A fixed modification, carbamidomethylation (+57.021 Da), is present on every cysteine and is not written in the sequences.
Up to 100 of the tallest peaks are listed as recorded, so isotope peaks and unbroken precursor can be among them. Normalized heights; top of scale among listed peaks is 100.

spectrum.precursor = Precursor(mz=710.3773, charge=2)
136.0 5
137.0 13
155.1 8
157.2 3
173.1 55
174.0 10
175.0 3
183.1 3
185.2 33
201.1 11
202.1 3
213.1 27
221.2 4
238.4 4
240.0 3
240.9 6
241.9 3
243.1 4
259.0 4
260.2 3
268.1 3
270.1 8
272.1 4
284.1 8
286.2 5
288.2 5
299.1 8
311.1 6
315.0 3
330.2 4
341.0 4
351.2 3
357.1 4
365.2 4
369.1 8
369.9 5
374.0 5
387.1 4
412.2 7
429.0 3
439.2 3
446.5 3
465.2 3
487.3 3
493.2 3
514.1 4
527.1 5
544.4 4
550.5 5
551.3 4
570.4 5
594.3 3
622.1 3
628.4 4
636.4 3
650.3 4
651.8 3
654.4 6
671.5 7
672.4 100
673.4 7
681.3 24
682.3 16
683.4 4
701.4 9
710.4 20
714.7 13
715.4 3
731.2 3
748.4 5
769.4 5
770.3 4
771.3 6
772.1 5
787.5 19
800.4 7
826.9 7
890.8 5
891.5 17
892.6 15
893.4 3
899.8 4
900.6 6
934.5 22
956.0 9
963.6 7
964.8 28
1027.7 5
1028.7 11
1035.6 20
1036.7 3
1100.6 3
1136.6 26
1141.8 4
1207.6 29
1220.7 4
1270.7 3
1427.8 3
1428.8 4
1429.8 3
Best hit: VLATTFDPYLGGR[+10.0083] [very strong, 99%]
Matched intensity: 36%; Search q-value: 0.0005; Species: Homo sapiens; Order taken from the database: V1-L2, P8-L10, G11-R13
Assigned peaks: y1 or a2 = 185.2; b2 = 213.1; y3 = 299.1; y6-H2O = 654.4; y6 = 672.4; y6 isotope = 673.4; p-H2O++ = 701.4; b7 = 748.4; y7-H2O = 769.4; y7 = 787.5; y8 = 934.5; y9 = 1035.6; y9 isotope = 1036.7; y10 = 1136.6; y11 = 1207.6

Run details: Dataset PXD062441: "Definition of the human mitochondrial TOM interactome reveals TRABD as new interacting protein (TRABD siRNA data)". Source species: Homo sapiens. Sample details: strain: HEK293 Flp-In T-REx; material: whole cell lysate; medium: SILAC DMEM high glucose with 10% dialyzed FBS; time: 72 h after siRNA transfection; silac mix: TRABD siRNA versus non-targeting siRNA. Protease: trypsin. Spectra were recorded on Orbitrap Ascend using HCD fragmentation. MS2 resolution: low (0.5 m/z tolerance).